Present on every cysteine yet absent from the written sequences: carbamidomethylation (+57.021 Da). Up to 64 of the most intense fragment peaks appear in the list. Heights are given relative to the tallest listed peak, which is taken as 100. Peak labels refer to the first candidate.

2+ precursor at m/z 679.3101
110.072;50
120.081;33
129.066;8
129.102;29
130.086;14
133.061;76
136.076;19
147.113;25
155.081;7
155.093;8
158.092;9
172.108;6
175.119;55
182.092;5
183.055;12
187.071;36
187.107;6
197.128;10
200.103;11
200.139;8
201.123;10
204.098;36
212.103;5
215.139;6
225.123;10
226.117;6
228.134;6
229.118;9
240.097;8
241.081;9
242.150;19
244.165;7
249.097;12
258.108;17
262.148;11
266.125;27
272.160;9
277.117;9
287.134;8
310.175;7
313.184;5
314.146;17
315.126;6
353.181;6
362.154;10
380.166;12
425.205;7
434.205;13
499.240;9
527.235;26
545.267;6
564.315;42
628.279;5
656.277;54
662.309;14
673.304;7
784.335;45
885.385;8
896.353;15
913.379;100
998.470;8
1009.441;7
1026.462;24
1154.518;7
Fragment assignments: 913.38 (b7), 133.06 (y1), 656.28 (b5), 110.07 (Imm-H), 784.34 (b6), 204.10 (y2), 187.07 (y2-NH3), 120.08 (Imm-F), 266.13 (b2), 527.24 (b4), 1026.46 (b8), 242.15 (internal LQ), 258.11 (internal EQ), 314.15 (y3-H2O), 896.35 (b7-NH3), 380.17 (b3), 249.10 (b2-NH3), 200.10 (internal QA), 362.15 (b3-H2O), 277.12 (internal FE), 499.24 (a4), 998.47 (a8), 885.39 (a7), 240.10 (internal EQ-H2O), 1154.52 (b9), 1009.44 (b8-NH3), 315.13 (y3-NH3), 172.11 (internal QA-CO), 313.18 (internal LQA), 628.28 (a5)
Rank 1: HQNFEQELQAN
Confidence: 0.99
Close rivals: none close
Mods: none; Monoisotopic mass: 1356.6058 Da; Mass error: -0.1 ppm; Bonds covered: 9 of 10; Termini: one end was not made by the enzyme; Order not fixed by the main ion series: H1-Q2

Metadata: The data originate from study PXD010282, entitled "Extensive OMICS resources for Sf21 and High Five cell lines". Species in the dataset: Spodoptera frugiperda and Trichoplusia ni. Protein cleavage by trypsin. Multiply charged fragments may be listed at their singly charged m/z, since the data were charge-deconvoluted.